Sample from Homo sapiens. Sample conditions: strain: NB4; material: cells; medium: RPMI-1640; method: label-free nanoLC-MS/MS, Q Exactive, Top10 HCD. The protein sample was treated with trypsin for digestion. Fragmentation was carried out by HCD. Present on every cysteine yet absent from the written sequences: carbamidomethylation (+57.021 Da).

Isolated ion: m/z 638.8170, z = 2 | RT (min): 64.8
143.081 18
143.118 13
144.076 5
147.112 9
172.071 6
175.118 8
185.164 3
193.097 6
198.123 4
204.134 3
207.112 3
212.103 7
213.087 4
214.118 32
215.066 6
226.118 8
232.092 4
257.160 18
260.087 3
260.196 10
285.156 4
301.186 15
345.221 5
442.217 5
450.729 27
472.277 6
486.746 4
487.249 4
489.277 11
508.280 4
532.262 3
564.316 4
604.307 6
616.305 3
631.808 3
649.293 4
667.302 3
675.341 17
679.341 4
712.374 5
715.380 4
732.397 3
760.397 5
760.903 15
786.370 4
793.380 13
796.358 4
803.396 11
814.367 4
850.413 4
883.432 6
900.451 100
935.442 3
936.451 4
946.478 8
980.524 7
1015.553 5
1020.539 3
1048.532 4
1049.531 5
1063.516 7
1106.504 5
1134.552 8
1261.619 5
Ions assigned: y1 175.118; y4 489.277; y5 604.307; y6 675.341; y7 803.396; y8 900.451; y8++ 450.729; y9 1063.516; y9++ 532.262; y10 1134.552; b1 143.081; b2 214.118; y7-NH3 786.370; y8-NH3 883.432; y8-NH3++ 442.217; internal PQ-CO 198.123; internal PQ 226.118
Candidates, best first:
1. [Carbamyl]-VAYPQADSNLR 99%
Elemental formula: C54H85N17O19; Calculated mass: 1275.6208 Da; Precursor mass error: -1.0 ppm; Explained intensity: 50%; Bonds covered: 8 of 10; Protein: Nuclear pore complex protein Nup133 (NUP133, Q8WUM0); Location: 788-798; Precursor neutral mass: 1275.619 Da; Order taken from the database: S8-L10